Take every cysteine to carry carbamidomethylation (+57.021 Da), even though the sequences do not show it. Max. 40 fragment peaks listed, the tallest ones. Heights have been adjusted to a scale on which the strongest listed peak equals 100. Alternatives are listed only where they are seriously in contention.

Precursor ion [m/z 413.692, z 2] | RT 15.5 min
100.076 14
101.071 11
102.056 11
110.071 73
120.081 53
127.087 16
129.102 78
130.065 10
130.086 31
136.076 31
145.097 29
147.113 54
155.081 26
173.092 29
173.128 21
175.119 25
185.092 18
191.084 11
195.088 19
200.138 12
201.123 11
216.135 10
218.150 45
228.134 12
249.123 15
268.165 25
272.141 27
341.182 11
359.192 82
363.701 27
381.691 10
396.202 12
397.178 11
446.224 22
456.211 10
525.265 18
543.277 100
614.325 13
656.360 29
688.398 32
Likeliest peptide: M(+15.99)AQFDAK
Certainty: 0.90
Modifications: oxidation on M1
Calculated monoisotopic mass: 825.3691 Da
Precursor neutral mass: 825.369 Da
Order not fixed by the main ion series: M1-D5
Marked peaks: 147.11 -> y1, 218.15 -> y2, 129.10 -> y1-H2O, 130.09 -> y1-NH3, 200.14 -> y2-H2O, 201.12 -> y2-NH3, 155.08 -> b2-CH4SO, 191.08 -> a2, 381.69 -> precursor-CH4SO++, 101.07 -> immonium Q, 120.08 -> immonium F

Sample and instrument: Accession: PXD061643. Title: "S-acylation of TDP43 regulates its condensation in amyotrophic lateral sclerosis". The sample under study is from Homo sapiens. Enzyme: trypsin. Fragmentation by HCD; spectra measured on Q Exactive.